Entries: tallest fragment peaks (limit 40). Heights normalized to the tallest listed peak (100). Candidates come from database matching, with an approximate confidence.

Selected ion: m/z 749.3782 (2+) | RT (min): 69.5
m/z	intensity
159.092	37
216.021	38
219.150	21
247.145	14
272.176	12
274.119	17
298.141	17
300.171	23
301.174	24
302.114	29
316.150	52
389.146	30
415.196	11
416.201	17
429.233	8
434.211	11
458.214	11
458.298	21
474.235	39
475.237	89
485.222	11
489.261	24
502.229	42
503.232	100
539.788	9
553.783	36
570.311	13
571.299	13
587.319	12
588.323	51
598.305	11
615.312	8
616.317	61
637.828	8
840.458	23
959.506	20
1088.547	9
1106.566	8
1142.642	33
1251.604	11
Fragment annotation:
458.298 y4
959.506 y9
1088.547 y10
1251.604 y11
247.145 b2
219.150 a2
Sequence: VFYEGTDLDPTLK 0.90
Mods: none | Elemental formula: C69H104N14O23 | Monoisotopic mass: 1496.7399 Da | Error: +1.3 ppm | Explained intensity: 9% | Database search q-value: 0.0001 | Observed mass: 1496.742 Da

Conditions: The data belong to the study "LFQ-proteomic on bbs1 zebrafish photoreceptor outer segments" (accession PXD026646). Organism: Danio rerio. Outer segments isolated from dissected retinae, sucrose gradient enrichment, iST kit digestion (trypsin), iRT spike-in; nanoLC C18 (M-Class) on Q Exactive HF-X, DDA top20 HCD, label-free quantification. Recorded for this sample: material: photoreceptor outer segments (retina); genotype: bbs1 knockout; time: adult, 5 months; extract: sucrose gradient enriched outer segments. Protease used: trypsin. For these spectra the fragmentation method was HCD.